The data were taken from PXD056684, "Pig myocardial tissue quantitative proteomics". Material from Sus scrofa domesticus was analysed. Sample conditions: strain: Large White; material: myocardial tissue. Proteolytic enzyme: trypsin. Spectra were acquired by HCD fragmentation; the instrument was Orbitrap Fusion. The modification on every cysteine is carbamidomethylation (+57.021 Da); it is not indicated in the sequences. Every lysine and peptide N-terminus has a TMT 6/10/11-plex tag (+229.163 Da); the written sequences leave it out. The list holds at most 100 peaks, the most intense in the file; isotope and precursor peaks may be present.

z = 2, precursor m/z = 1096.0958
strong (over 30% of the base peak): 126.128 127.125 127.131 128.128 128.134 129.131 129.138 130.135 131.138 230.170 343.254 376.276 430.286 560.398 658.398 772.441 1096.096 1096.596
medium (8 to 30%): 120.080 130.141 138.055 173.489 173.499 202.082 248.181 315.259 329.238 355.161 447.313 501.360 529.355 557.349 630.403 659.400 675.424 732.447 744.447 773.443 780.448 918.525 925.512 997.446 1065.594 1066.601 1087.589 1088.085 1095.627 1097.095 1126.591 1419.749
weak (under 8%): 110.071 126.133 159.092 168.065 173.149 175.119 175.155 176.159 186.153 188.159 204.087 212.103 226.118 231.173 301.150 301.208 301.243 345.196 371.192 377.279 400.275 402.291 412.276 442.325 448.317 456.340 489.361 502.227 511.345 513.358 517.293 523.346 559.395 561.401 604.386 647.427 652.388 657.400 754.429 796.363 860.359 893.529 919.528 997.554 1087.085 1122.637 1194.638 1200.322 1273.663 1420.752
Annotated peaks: 120.08 = Imm-F, 126.13 = reporter, 126.13 = reporter, 127.13 = reporter, 127.13 = reporter, 128.13 = reporter, 128.13 = reporter, 129.13 = reporter, 129.14 = reporter, 130.14 = reporter, 130.14 = reporter, 131.14 = reporter, 159.09 = Imm-W, 212.10 = NP internal, 226.12 = PQ internal, 230.17 = tag ion, 231.17 = tag ion 13C, 315.26 = a1+, 343.25 = b1+, 355.16 = PQE internal, 376.28 = y1+, 377.28 = y1+ 13C, 402.29 = a2+, 412.28 = b2-H2O+, 430.29 = b2+, 447.31 = y2+, 448.32 = y2+ 13C, 501.36 = a3+, 502.23 = PQEF internal, 511.35 = b3-H2O+, 529.36 = b3+, 560.40 = y3+, 561.40 = y3+ 13C, 630.40 = a4+, 658.40 = b4+, 659.40 = b4+ 13C, 675.42 = y4+, 732.45 = y5+, 744.45 = a5+, 754.43 = b5-H2O+, 772.44 = b5+, 773.44 = b5+ 13C, 918.53 = y6+, 919.53 = y6+ 13C, 997.55 = b7+, 1065.59 = y7+, 1066.60 = y7+ 13C, 1087.09 = precursor-H2O++, 1087.59 = precursor-NH3++, 1088.09 = precursor-NH3++ 13C, 1096.10 = precursor++, 1096.60 = precursor++ 13C, 1097.10 = precursor++ 13C2, 1126.59 = b8+, 1194.64 = y8+, 1273.66 = b9+, 1419.75 = y10+, 1420.75 = y10+ 13C
Leading candidate: LSVENPQEFWGDIAK - 99%
Modifications: only the fixed ones
Elemental formula: C95[13C]8H157N21[15N]2O29
Monoisotopic mass: 2190.1727 Da
Error: +2.0 ppm
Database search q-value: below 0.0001